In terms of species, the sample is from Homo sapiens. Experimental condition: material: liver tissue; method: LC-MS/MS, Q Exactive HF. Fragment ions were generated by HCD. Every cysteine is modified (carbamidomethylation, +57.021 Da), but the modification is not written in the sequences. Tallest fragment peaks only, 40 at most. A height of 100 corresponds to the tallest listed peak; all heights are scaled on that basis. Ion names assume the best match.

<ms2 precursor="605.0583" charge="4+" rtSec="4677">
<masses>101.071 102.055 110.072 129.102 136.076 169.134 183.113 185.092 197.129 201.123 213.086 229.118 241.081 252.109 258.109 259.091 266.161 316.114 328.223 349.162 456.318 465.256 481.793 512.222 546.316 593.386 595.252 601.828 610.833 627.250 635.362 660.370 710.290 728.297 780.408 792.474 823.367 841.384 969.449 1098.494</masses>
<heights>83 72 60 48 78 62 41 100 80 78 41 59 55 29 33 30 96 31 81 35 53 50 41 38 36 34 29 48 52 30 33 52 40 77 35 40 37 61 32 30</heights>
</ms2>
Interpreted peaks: 328.223 [y3] | 456.318 [y4] | 593.386 [y5] | 792.474 [y7] | 481.793 [y9²⁺] | 546.316 [y10²⁺] | 610.833 [y11²⁺] | 660.370 [y12²⁺] | 213.086 [b2] | 627.250 [b6] | 728.297 [b7] | 841.384 [b8] | 969.449 [b9] | 1098.494 [b10] | 601.828 [y11-H2O²⁺] | 780.408 [y14-NH3²⁺] | 710.290 [b7-H2O] | 823.367 [b8-H2O] | 185.092 [a2] | 169.134 [int PV-CO] | 197.129 [int PV] | 201.123 [int EV-CO] | 229.118 [int EV] | 241.081 [int EE-H2O] | 252.109 [int GGH] | 258.109 [int QE] | 259.091 [int EE] | 266.161 [int HK] | 316.114 [int EEG] | 349.162 [int PGGH] | 465.256 [int AQHK] | 512.222 [int PGGHY] | 101.071 [immonium Q] | 102.055 [immonium E] | 110.072 [immonium H] | 136.076 [immonium Y]
Possible sequences: {"DPGGHYTLQEVEEGLAQHKPVL": "confident"}
Chemical formula: C107H165N29O35
Calculated monoisotopic mass: 2416.2023 Da
Matched intensity: 93%
Bond coverage: 13 of 21
Source protein: Alanine--glyoxylate aminotransferase (AGXT, P21549)
Position in protein: 129-150
Organism: Homo sapiens